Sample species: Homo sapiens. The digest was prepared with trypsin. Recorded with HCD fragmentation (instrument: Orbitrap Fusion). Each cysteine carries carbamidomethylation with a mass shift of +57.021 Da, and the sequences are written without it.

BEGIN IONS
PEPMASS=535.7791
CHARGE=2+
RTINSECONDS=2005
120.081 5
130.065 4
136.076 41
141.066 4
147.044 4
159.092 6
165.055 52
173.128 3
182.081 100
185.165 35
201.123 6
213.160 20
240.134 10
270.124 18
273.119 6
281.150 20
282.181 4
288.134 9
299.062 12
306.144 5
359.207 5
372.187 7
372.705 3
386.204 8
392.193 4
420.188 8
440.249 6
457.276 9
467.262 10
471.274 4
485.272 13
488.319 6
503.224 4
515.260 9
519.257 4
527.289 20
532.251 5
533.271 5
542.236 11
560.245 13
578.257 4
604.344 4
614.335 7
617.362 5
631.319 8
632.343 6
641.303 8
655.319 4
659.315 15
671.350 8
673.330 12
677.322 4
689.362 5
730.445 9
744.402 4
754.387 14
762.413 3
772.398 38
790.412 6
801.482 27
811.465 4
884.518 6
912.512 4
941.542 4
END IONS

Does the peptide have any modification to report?
No, none to report.

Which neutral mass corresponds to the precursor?
In daltons, 1069.544, from (m/z − 1.00728) × 2.

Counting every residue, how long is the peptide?
It has 11 residues.

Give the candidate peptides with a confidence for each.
{"VLGSGAFGTVY": 0.99}

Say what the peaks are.
mz,ion
120.081,immonium F
136.076,immonium Y
173.128,int. TV-CO
182.081,y1
185.165,a2
201.123,int. TV
213.160,b2
273.119,int. GSGA
281.150,y2
288.134,int. FGT-H2O
306.144,int. FGT
457.276,a6
467.262,b6-H2O
485.272,b6
604.344,a7
614.335,b7-H2O
632.343,b7
671.350,b8-H2O
689.362,b8
762.413,a9
772.398,b9-H2O
790.412,b9

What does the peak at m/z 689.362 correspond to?
The annotation at m/z 689.362 is b8, which stands for the first 8 residues (VLGSGAFG), charge 1+.

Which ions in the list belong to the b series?
b2, b6, b7, b8 and b9.